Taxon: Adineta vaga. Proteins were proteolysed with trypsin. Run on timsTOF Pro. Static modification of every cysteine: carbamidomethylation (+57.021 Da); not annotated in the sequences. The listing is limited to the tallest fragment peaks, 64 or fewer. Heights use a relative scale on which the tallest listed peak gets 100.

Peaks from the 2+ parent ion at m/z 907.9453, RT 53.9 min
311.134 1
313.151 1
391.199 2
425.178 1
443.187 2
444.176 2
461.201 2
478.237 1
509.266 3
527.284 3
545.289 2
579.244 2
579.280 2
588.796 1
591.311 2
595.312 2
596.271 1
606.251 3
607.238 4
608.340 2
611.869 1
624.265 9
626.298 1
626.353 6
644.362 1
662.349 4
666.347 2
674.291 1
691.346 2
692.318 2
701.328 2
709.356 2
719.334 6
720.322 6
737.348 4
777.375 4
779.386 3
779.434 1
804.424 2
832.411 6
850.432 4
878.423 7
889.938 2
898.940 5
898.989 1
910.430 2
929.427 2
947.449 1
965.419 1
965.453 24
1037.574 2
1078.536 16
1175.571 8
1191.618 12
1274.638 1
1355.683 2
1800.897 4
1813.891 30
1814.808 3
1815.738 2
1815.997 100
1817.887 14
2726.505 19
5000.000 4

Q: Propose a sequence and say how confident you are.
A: SATSNYLISTDATDLSR (confidence 0.99)

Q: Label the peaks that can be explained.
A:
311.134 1 none
313.151 1 none
391.199 2 int. NYL
425.178 1 none
443.187 2 b5-H2O
444.176 2 b5-NH3
461.201 2 b5
478.237 1 none
509.266 3 none
527.284 3 none
545.289 2 none
579.244 2 none
579.280 2 none
588.796 1 none
591.311 2 y5
595.312 2 none
596.271 1 a6
606.251 3 b6-H2O
607.238 4 b6-NH3
608.340 2 none
611.869 1 none
624.265 9 b6
626.298 1 none
626.353 6 none
644.362 1 none
662.349 4 y6
666.347 2 none
674.291 1 none
691.346 2 none
692.318 2 none
701.328 2 none
709.356 2 a7
719.334 6 b7-H2O
720.322 6 b7-NH3
737.348 4 b7
777.375 4 y7
779.386 3 none
779.434 1 none
804.424 2 none
832.411 6 none
850.432 4 b8
878.423 7 y8
889.938 2 none
898.940 5 precursor-H2O²⁺
898.989 1 none
910.430 2 none
929.427 2 none
947.449 1 y9-H2O
965.419 1 none
965.453 24 y9
1037.574 2 none
1078.536 16 y10
1175.571 8 none
1191.618 12 y11
1274.638 1 none
1355.683 2 none
1800.897 4 none
1813.891 30 none
1814.808 3 none
1815.738 2 none
1815.997 100 none
1817.887 14 none
2726.505 19 none
5000.000 4 none
Likely interfering peptide: RIINEPTAAAIAYGLDK (2+, m/z 908.50): y5 595.312, y6 666.347, y7 779.434, b10 1037.574